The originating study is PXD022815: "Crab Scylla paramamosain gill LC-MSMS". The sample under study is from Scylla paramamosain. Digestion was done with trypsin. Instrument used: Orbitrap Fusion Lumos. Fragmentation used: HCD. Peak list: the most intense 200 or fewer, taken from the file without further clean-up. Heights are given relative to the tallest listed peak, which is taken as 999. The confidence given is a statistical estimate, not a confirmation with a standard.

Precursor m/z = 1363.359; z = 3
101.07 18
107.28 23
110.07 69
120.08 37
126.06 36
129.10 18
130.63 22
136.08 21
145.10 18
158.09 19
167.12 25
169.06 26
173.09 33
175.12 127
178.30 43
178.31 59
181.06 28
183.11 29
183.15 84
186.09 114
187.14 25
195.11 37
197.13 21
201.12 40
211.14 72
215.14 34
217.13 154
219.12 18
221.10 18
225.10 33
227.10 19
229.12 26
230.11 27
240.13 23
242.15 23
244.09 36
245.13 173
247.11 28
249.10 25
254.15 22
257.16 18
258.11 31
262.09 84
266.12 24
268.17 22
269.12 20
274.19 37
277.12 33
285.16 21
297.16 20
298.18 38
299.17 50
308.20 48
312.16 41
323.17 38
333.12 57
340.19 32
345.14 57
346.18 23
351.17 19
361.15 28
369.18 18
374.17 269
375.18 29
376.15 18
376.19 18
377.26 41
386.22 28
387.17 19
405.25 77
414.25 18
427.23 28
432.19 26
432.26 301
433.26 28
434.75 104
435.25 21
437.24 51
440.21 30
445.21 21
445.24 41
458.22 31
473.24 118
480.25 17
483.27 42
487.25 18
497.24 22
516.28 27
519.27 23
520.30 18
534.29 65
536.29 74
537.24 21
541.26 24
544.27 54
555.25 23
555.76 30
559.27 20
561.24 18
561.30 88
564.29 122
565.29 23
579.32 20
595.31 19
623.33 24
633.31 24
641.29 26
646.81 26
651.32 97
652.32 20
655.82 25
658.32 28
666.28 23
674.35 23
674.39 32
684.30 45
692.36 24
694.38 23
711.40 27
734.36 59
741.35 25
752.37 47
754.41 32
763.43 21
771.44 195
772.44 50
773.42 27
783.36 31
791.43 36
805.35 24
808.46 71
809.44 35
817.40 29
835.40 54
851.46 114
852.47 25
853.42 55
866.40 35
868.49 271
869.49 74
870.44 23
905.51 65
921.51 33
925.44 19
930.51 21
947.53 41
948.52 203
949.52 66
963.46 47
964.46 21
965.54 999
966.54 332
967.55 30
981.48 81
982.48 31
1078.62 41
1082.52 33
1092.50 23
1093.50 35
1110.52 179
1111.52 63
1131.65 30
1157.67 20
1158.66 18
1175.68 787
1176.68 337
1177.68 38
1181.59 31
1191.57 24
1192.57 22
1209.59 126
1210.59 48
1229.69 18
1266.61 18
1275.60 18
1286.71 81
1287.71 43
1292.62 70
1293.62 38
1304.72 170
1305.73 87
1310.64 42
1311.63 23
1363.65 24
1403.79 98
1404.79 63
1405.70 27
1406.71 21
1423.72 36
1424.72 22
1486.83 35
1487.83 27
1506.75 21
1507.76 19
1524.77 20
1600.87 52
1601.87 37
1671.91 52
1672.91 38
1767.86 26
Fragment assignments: 101.07 [Q immonium], 110.07 [H immonium], 120.08 [F immonium], 145.10 [int(TA-CO)], 158.09 [a2+], 167.12 [int(PP-CO)], 169.06 [b2-NH3+], 173.09 [int(TA)], 175.12 [y1+], 183.11 [int(VT-H2O)], 183.15 [int(LP-CO)], 186.09 [b2+], 187.14 [int(TL-CO)], 195.11 [int(PP)], 197.13 [int(TL-H2O)], 201.12 [int(VT)], 211.14 [int(LP)], 215.14 [int(TL)], 217.13 [int(PF-CO)], 219.12 [int(M[Oxidation]V-CO)], 225.10 [int(HS)], 227.10 [int(EP)], 229.12 [int(EV)], 230.11 [int(TQ)], 242.15 [int(QI)], 244.09 [int(AGD)], 245.13 [int(PF)], 247.11 [int(M[Oxidation]V)], 257.16 [y2-NH3+], 258.11 [int(QE)], 262.09 [int(NM[Oxidation])], 266.12 [int(QH)], 274.19 [y2+], 277.12 [int(FE)], 285.16 [int(VAN)], 299.17 [b3+], 308.20 [int(PLP)], 333.12 [int(ANM[Oxidation])], 340.19 [int(EPL)], 345.14 [int(TAGD)], 361.15 [int(NM[Oxidation]V)], 374.17 [int(PFE)], 375.18 [int(PFE) M+1], 376.15 [int(M[Oxidation]VE)], 376.19 [int(FEV)], 386.22 [y7++], 405.25 [int(PLPP)], 414.25 [y4-H2O+], 427.23 [b4+], 432.19 [int(VANM[Oxidation])], 432.26 [y4+], 433.26 [y4+ M+1], 434.75 [y8++], 435.25 [y8++ M+1], 437.24 [int(EPLP)], 458.22 [int(TQEV)], 473.24 [int(DLPF)], 483.27 [y9++], 487.25 [int(LPFE)], 534.29 [int(PPPIE)], 536.29 [a5+], 544.27 [y5-NH3+], 555.76 [b10++], 561.30 [y5+], 564.29 [b5+], 565.29 [b5+ M+1], 595.31 [int(PPIEGT)], 623.33 [a6+], 633.31 [b6-H2O+], 646.81 [b12-H2O++], 651.32 [b6+], 652.32 [b6+ M+1], 655.82 [b12++], 658.32 [int(PFEVAN)], 674.39 [y6+], 734.36 [b7-H2O+], 752.37 [b7+], 754.41 [y7-NH3+], 771.44 [y7+], 772.44 [y7+ M+1], 835.40 [b8-H2O+], 851.46 [y8-NH3+], 852.47 [y8-NH3+ M+1], 853.42 [b8+], 868.49 [y8+], 869.49 [y8+ M+1], 947.53 [y9-H2O+], 948.52 [y9-NH3+], 949.52 [y9-NH3+ M+1], 963.46 [b9-H2O+], 964.46 [b9-H2O+ M+1], 965.54 [y9+], 966.54 [y9+ M+1], 967.55 [y9+ M+2], 981.48 [b9+], 982.48 [b9+ M+1], 1078.62 [y10+], 1082.52 [a10+], 1092.50 [b10-H2O+], 1093.50 [b10-NH3+], 1110.52 [b10+], 1111.52 [b10+ M+1], 1157.67 [y11-H2O+], 1158.66 [y11-NH3+], 1175.68 [y11+], 1176.68 [y11+ M+1], 1177.68 [y11+ M+2], 1181.59 [a11+], 1191.57 [b11-H2O+], 1192.57 [b11-H2O+ M+1], 1209.59 [b11+], 1210.59 [b11+ M+1], 1286.71 [y12-H2O+], 1287.71 [y12-H2O+ M+1], 1292.62 [b12-H2O+], 1293.62 [b12-H2O+ M+1], 1304.72 [y12+], 1305.73 [y12+ M+1], 1310.64 [b12+], 1311.63 [b12+ M+1], 1403.79 [y13+], 1404.79 [y13+ M+1], 1405.70 [b13-H2O+], 1406.71 [b13-H2O+ M+1], 1423.72 [b13+], 1424.72 [b13+ M+1], 1486.83 [y14-CH4SO+], 1487.83 [y14-CH4SO+ M+1], 1506.75 [b14-H2O+], 1507.76 [b14-H2O+ M+1], 1524.77 [b14+], 1600.87 [y15-CH4SO+], 1601.87 [y15-CH4SO+ M+1], 1671.91 [y16-CH4SO+], 1672.91 [y16-CH4SO+ M+1], 1767.86 [b17+]
Proposed sequence: GQIQHSTTQEVTLTAGDLPFEVANM[Oxidation]VEPLPPPIEGTVR
Reliability: almost certain
Calculated mass: 4087.0572 Da
Intensity explained: 85%
Bond coverage: 26 of 37
From protein: Alpha-2-macroglobulin (a2m, S6DEP8)
Precursor neutral mass: 4087.055 Da